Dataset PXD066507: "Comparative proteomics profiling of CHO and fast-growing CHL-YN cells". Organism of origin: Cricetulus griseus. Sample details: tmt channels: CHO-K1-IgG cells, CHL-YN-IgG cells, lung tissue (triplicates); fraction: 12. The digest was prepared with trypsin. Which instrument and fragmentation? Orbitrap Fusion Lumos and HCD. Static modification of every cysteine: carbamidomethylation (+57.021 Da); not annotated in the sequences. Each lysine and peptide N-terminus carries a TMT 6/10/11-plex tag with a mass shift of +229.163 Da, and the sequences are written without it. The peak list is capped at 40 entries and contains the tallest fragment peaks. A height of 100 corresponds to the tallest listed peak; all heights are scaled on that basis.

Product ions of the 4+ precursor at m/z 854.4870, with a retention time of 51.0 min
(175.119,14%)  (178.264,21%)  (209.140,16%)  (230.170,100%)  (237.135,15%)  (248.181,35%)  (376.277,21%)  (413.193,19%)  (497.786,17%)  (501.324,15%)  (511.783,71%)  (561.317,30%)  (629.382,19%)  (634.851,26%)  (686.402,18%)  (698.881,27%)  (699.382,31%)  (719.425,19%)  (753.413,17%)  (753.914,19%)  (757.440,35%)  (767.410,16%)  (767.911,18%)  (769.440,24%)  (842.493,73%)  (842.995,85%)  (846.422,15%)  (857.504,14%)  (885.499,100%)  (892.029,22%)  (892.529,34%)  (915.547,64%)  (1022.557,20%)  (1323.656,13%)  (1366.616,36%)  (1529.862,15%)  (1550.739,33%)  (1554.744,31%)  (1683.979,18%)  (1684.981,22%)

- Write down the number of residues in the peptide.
  Its length is 25 residues.

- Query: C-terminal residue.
  Lysine, K.

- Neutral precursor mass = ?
  By the relation M = (m/z − 1.00728) × 4, M is 3413.919 Da.

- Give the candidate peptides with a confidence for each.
  ATVQGAQHVFQHVVPQEGKPVTNQK [firm]

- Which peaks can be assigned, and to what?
  376.277 y1 | 719.425 y4 | 915.547 y6 | 1683.979 y11 | 842.493 y11²⁺ | 892.029 y12²⁺ | 501.324 b3 | 629.382 b4 | 686.402 b5 | 757.440 b6 | 885.499 b7 | 1022.557 b8 | 511.783 b8²⁺ | 561.317 b9²⁺ | 634.851 b10²⁺ | 698.881 b11²⁺ | 767.410 b12²⁺ | 857.504 a7 | 209.140 int HV-CO | 237.135 int HV | 413.193 int FQH | 769.440 int PQEGK | 230.170 intact tag | 699.382 b11²⁺ isotope | 767.911 b12²⁺ isotope | 842.995 y11²⁺ isotope | 892.529 y12²⁺ isotope | 1684.981 y11 isotope

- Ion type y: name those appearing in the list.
  y1, y4, y6, y11 and y12.

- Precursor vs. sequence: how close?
  With a calculated m/z of 854.4858, the error comes to +1.4 ppm.

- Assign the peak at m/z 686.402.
  m/z 686.402: b5, the first 5 residues (ATVQG), charge 1+.

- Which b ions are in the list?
  b3, b4, b5, b6, b7, b8, b9, b10, b11 and b12.